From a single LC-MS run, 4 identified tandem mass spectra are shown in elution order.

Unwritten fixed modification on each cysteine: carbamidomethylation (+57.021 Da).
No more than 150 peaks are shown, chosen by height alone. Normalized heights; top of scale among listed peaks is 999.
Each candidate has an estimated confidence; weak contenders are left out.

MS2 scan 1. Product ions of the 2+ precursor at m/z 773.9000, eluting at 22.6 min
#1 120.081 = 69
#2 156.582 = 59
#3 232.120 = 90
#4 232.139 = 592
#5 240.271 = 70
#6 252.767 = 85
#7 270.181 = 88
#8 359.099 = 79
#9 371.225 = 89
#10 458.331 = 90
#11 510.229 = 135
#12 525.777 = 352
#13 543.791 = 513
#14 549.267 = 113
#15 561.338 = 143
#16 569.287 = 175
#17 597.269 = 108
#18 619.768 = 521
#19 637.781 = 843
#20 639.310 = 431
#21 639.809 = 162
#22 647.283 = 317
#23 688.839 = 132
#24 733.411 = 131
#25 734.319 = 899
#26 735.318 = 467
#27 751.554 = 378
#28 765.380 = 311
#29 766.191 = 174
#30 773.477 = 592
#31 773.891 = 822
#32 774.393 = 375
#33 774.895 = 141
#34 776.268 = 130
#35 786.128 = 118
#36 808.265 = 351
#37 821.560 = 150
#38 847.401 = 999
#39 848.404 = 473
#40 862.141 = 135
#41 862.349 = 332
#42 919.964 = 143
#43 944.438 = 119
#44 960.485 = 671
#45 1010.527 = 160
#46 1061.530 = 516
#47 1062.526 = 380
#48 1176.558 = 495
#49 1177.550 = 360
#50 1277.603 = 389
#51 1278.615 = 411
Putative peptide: LGVTN(+0.98)TIISHYDGR - near certain
Peak assignments: y(2)+ = 232.139, b(3)+ = 270.181, b(4)+ = 371.225, y(4)+ = 510.229, b(6)-H2O+ = 569.287, y(11)++ = 639.310, y(11)++ M+1 = 639.809, y(5)+ = 647.283, y(12)++ = 688.839, y(6)+ = 734.319, y(6)+ M+1 = 735.318, precursor-NH3++ = 765.380, precursor++ = 773.891, precursor++ M+1 = 774.393, precursor++ M+2 = 774.895, y(7)+ = 847.401, y(7)+ M+1 = 848.404, y(8)+ = 960.485, y(9)+ = 1061.530, y(9)+ M+1 = 1062.526, y(10)+ = 1176.558, y(11)+ = 1277.603, y(11)+ M+1 = 1278.615

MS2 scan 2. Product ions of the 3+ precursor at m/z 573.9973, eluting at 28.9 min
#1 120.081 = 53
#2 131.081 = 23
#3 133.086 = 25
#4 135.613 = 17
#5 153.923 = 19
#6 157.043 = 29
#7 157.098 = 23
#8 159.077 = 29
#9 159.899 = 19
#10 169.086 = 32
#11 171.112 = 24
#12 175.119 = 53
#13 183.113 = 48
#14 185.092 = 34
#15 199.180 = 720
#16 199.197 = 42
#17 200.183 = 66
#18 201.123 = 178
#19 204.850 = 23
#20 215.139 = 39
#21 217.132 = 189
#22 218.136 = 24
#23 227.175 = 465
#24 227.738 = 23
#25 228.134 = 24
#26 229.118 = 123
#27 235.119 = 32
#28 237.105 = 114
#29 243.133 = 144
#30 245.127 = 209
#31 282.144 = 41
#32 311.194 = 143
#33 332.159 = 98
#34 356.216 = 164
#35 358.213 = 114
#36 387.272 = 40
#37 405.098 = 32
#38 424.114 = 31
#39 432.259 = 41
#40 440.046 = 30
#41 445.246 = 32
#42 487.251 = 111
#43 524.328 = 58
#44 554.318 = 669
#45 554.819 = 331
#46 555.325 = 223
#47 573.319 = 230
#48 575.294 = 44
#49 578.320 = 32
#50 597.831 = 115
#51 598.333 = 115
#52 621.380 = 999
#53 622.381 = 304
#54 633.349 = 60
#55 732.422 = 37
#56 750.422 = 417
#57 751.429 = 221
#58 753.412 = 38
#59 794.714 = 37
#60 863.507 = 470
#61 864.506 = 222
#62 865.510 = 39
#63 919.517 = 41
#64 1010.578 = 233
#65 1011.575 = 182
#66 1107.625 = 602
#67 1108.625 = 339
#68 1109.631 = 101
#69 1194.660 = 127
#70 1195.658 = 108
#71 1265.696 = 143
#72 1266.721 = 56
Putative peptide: LLQ(+0.98)VASPFLEPHLVR - near certain
Peak assignments: immonium F = 120.081, internal-AS-CO = 131.081, internal-SP-CO = 157.098, internal-AS = 159.077, internal-VA = 171.112, y(1)+ = 175.119, internal-SP = 185.092, a(2)+ = 199.180, a(2)+ M+1 = 200.183, internal-Q(+0.98)V-CO = 201.123, internal-LQ(+0.98)-CO = 215.139, internal-PF-CO = 217.132, internal-PF-CO M+1 = 218.136, b(2)+ = 227.175, internal-Q(+0.98)V = 229.118, internal-PH = 235.119, internal-LQ(+0.98) = 243.133, internal-PF = 245.127, y(5)++ = 311.194, internal-SPF = 332.159, b(3)+ = 356.216, internal-PFL = 358.213, y(3)+ = 387.272, y(7)++ = 432.259, internal-SPFL = 445.246, internal-PFLE = 487.251, y(4)+ = 524.328, y(9)++ = 554.318, y(9)++ M+1 = 554.819, y(9)++ M+2 = 555.325, y(10)++ = 597.831, y(10)++ M+1 = 598.333, y(5)+ = 621.380, y(5)+ M+1 = 622.381, y(11)++ = 633.349, y(6)+ = 750.422, y(6)+ M+1 = 751.429, y(7)+ = 863.507, y(7)+ M+1 = 864.506, y(7)+ M+2 = 865.510, y(8)+ = 1010.578, y(8)+ M+1 = 1011.575, y(9)+ = 1107.625, y(9)+ M+1 = 1108.625, y(9)+ M+2 = 1109.631, y(10)+ = 1194.660, y(10)+ M+1 = 1195.658, y(11)+ = 1265.696

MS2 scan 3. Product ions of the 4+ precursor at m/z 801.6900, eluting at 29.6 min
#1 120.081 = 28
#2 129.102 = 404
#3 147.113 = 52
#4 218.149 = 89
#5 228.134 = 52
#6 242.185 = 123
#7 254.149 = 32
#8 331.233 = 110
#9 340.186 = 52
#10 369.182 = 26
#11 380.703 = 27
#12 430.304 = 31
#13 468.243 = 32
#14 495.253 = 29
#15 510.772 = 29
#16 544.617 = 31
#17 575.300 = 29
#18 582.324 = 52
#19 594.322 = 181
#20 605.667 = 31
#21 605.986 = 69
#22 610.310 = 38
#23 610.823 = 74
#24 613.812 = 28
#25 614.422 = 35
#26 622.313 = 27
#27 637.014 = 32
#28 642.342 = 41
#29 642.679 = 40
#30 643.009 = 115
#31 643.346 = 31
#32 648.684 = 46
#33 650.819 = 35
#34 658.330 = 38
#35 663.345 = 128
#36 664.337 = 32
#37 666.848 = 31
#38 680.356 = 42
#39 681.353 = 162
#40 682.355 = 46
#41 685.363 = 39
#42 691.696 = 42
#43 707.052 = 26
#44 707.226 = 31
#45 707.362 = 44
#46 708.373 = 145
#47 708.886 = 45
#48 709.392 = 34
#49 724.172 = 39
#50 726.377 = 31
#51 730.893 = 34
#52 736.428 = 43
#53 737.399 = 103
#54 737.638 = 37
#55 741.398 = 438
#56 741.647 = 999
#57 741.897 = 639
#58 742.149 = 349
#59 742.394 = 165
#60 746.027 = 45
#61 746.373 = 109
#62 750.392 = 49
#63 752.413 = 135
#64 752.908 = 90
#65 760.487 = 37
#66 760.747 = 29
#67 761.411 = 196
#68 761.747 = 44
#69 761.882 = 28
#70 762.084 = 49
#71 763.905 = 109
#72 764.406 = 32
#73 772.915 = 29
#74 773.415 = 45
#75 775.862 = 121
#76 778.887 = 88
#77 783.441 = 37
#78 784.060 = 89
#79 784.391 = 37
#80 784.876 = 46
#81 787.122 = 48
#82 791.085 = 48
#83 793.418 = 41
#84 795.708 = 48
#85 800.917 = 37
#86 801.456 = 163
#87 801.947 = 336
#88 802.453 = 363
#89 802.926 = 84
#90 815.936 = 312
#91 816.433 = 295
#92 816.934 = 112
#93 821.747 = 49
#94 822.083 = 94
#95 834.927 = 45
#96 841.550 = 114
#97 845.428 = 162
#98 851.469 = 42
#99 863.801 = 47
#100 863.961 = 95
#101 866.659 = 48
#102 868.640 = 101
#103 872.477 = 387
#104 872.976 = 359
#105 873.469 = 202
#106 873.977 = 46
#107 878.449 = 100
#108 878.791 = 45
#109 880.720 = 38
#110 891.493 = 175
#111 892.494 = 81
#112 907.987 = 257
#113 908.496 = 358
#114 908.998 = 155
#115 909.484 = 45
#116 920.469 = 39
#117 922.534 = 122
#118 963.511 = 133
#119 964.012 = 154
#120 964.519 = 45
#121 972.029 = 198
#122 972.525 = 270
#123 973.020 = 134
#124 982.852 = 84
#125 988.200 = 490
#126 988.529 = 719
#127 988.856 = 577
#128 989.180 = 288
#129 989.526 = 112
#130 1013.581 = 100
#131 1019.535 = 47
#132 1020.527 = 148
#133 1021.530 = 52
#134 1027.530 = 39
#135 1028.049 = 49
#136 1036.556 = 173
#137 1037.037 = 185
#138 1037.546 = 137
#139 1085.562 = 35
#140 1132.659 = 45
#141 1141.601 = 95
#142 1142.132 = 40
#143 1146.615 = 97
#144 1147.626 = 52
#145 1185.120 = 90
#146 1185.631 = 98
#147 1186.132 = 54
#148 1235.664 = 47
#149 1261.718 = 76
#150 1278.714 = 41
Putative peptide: LKPPSNVVSPLEQALSQHGAHGN(+0.98)NLIAVLAK - very likely
Peak assignments: y(1)-H2O+ = 129.102, y(1)+ = 147.113, y(2)+ = 218.149, b(2)+ = 242.185, y(3)+ = 331.233, internal-PLE = 340.186, y(4)+ = 430.304, internal-PLEQ = 468.243, internal-PPSNV = 495.253, internal-PPSNVV = 594.322, y(18)+++ = 605.667, y(6)+ = 614.422, b(20)+++ = 685.363, b(7)+ = 736.428, y(29)++++ = 741.398, y(29)++++ M+1 = 741.647, y(29)++++ M+2 = 741.897, y(29)++++ M+3 = 742.149, y(22)+++ = 761.411, y(22)+++ M+1 = 761.747, y(22)+++ M+2 = 762.084, y(15)-NH3++ = 763.905, y(15)-NH3++ M+1 = 764.406, y(16)++ = 815.936, y(16)++ M+1 = 816.433, y(16)++ M+2 = 816.934, y(8)+ = 841.550, y(17)-NH3++ = 863.961, y(17)++ = 872.477, y(17)++ M+1 = 872.976, y(18)++ = 907.987, y(18)++ M+1 = 908.496, y(18)++ M+2 = 908.998, b(9)+ = 922.534, b(18)++ = 963.511, b(18)++ M+1 = 964.012, b(18)++ M+2 = 964.519, y(19)++ = 972.029, y(19)++ M+1 = 972.525, y(19)++ M+2 = 973.020, y(29)+++ = 988.200, y(29)+++ M+1 = 988.529, y(29)+++ M+2 = 988.856, y(10)+ = 1013.581, y(20)-H2O++ = 1027.530, y(20)-NH3++ = 1028.049, y(20)++ = 1036.556, b(11)+ = 1132.659, y(22)++ = 1141.601, y(23)++ = 1185.120, y(23)++ M+1 = 1185.631, y(23)++ M+2 = 1186.132, b(12)+ = 1261.718, y(13)+ = 1278.714

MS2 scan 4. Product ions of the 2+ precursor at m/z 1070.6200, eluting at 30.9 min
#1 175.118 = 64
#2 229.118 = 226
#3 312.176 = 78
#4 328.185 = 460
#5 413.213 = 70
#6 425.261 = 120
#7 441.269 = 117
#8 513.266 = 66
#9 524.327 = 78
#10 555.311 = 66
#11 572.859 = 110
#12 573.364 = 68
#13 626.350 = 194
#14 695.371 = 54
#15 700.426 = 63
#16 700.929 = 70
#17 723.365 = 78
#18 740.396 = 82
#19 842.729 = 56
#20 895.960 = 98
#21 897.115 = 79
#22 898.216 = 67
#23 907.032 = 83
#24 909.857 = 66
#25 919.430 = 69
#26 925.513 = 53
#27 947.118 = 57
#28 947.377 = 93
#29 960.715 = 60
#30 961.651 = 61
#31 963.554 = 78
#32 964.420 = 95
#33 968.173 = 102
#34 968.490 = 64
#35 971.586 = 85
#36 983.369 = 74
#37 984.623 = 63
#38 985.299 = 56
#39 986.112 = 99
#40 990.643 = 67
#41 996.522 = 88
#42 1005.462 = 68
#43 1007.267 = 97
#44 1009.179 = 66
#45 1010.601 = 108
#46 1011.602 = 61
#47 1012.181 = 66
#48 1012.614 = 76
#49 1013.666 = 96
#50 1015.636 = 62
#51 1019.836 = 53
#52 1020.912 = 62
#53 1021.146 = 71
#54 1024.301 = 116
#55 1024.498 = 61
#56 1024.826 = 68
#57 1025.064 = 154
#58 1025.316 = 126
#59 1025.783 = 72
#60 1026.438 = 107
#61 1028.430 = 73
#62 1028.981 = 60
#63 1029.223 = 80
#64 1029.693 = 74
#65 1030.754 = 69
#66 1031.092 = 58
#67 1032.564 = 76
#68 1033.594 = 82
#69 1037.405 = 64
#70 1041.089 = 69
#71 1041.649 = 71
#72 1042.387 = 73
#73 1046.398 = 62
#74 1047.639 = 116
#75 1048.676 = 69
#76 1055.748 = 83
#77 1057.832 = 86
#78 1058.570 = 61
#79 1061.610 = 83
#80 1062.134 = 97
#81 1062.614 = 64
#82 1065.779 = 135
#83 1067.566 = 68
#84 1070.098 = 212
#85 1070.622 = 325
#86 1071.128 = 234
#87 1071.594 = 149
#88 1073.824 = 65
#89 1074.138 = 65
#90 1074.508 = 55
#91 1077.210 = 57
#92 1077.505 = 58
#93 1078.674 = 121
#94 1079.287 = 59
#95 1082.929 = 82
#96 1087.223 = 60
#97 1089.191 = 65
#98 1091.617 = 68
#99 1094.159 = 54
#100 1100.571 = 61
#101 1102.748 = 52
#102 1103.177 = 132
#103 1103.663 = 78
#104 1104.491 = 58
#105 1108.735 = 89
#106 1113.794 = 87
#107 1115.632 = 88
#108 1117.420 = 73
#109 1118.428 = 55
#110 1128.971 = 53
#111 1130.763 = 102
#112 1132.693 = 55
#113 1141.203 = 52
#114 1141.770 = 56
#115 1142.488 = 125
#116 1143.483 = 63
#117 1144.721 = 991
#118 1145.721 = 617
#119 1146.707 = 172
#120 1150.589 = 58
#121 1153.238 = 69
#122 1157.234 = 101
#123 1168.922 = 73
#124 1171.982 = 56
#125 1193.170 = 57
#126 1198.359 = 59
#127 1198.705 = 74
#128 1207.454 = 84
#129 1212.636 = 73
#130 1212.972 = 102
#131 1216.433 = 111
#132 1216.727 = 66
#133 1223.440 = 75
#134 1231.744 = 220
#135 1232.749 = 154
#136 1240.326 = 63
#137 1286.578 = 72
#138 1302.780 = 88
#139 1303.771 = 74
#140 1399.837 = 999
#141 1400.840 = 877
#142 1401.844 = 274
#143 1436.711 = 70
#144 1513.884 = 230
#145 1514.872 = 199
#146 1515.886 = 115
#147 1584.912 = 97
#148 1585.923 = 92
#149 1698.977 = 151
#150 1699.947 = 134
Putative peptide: DIVINANPASPPLSLLVLHR at M+1 - very likely
Peak assignments: y(1)+ = 175.118, b(2)+ = 229.118, y(2)+ = 312.176, b(3)+ = 328.185, internal-INAN = 413.213, y(3)+ = 425.261, b(4)+ = 441.269, y(4)+ = 524.327, b(5)+ = 555.311, y(10)++ = 572.859, y(10)++ M+1 = 573.364, b(6)+ = 626.350, y(13)++ = 700.426, y(13)++ M+1 = 700.929, b(7)-NH3+ = 723.365, b(7)+ = 740.396, y(19)++ = 1012.614, precursor-NH3++ = 1061.610, y(10)+ = 1144.721, y(10)+ M+1 = 1145.721, y(11)+ = 1231.744, y(11)+ M+1 = 1232.749, y(12)+ = 1302.780, y(13)+ = 1399.837, y(13)+ M+1 = 1400.840, y(13)+ M+2 = 1401.844, y(14)+ = 1513.884, y(15)+ = 1584.912, y(15)+ M+1 = 1585.923, y(16)+ = 1698.977

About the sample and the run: The sample was prepared from Homo sapiens. Method-development study that tests isoelectric focusing of peptides on immobilized pH gradient (IPG) strips as a first fractionation dimension for deep shotgun proteomics of HEK293 cells. Different strip types, strip cutting schemes (e.g. 6 versus 24 pieces), peptide loads (25 µg, 250 µg, 1 mg) and elution steps were compared, with unfractionated digests as reference. Recorded for this sample: run type: fraction series; strain: HEK293; material: cells; fraction: 20. Digested with trypsin. The technique used to fragment the peptides was HCD.